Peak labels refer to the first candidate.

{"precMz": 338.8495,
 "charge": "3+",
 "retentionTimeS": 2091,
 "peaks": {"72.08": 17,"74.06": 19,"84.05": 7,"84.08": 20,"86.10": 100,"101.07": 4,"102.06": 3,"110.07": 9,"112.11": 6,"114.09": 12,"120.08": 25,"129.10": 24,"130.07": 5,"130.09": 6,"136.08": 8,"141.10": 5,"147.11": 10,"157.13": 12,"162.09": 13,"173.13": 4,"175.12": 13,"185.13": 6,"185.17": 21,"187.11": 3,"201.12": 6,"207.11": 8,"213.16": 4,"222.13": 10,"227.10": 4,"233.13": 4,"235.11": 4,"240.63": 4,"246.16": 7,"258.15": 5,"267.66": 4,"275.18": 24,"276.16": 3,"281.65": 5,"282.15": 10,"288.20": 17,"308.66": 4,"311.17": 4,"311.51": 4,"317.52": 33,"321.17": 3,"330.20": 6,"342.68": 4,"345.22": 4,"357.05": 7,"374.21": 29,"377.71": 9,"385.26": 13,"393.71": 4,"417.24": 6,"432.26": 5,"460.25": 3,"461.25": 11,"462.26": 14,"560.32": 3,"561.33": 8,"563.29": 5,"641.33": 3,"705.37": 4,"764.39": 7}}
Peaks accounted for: 74.06 is y_1²⁺; 84.05 is Imm-E-H2O; 84.08 is Imm-K-NH3; 86.10 is Imm-L/I; 102.06 is Imm-E; 110.07 is Imm-H; 129.10 is y_1-H2O; 130.09 is y_1-NH3; 147.11 is y_1; 233.13 is a_2; 258.15 is y_2-H2O; 276.16 is y_2; 317.52 is p-CH4SO³⁺; 321.17 is y_5²⁺; 374.21 is b_3; 377.71 is y_6²⁺; 641.33 is y_5
Matches:
#1 M[Oxidation]IIN[Deamidated]HIEK - 85%
Mods: oxidation on M1 and deamidation on N4 | Chemical formula: C44H75N11O14S | Monoisotopic mass: 1013.5216 Da | Precursor mass error: +5.0 ppm | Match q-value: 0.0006 | Protein's organism: Drosophila melanogaster | Residues whose order the peaks leave open: M1-I2, N4-I6

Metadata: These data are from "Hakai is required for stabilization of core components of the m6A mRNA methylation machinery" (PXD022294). Organism: Drosophila melanogaster. Sample details: strain: S2R+; material: cells; silac mix: Hakai knockdown (heavy) vs lacZ control knockdown (light), forward. The sample was digested using trypsin. Instrument: Q Exactive Plus, HCD.